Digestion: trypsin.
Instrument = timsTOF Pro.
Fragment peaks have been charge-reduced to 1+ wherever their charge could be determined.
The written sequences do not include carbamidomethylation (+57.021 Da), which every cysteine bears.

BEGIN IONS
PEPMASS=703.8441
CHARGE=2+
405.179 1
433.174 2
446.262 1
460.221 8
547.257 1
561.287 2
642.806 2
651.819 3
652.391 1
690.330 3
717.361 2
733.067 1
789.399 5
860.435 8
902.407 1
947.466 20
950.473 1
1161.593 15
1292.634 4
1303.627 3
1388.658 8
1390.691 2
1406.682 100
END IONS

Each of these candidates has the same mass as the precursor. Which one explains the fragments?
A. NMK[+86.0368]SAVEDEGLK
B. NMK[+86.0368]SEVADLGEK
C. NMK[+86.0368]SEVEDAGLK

The answer is NMK[+86.0368]SAVEDEGLK, option A. For the b and y ions, the match counts are 11 for A, 8 for B and 6 for C.

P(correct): 90%
Fragment matches: 446.262 y(4), 460.221 b(3), 547.257 b(4), 561.287 y(5), 690.330 y(6), 717.361 b(6), 789.399 y(7), 860.435 y(8), 947.466 y(9), 1161.593 y(10), 1292.634 y(11), 1406.682 precursor